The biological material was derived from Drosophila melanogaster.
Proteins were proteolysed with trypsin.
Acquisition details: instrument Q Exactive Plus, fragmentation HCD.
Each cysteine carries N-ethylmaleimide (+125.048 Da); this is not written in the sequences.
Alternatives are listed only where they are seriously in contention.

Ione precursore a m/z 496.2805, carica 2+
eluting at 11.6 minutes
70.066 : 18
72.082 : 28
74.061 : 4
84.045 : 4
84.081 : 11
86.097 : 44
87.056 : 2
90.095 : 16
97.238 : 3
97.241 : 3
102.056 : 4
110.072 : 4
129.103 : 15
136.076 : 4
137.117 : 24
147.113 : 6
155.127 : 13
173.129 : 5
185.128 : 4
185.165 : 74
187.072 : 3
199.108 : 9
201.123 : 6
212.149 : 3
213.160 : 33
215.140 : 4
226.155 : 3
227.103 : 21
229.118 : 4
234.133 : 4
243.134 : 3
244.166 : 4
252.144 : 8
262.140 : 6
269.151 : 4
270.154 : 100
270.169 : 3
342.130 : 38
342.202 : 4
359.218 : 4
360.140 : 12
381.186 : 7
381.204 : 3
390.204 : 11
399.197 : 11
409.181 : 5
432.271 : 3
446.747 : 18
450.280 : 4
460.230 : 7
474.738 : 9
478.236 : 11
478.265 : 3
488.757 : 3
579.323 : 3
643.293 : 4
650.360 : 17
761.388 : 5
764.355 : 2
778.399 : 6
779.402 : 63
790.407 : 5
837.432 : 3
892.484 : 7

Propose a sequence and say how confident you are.
VIEAER(+10)EK(+8) [0.99]

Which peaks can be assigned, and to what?
y1 at 155.127, y3 at 450.280, y4 at 579.323, y5 at 650.360, y6 at 779.402, y6++ at 390.204, y7 at 892.484, y7++ at 446.747, b2 at 213.160, b3 at 342.202, b7 at 837.432, y1-H2O at 137.117, y3-H2O at 432.271, y6-H2O at 761.388, y6-H2O++ at 381.204, a2 at 185.165, int IE-CO at 215.140, int IE at 243.134, Imm-V at 72.082, Imm-E-H2O at 84.045, Imm-L/I at 86.097, Imm-E at 102.056

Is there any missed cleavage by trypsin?
None present.

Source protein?
Protein unzipped (uzip, P10379), residues 192 to 199.

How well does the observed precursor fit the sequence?
Compared with the calculated m/z (496.2805), the error amounts to 0.0 ppm.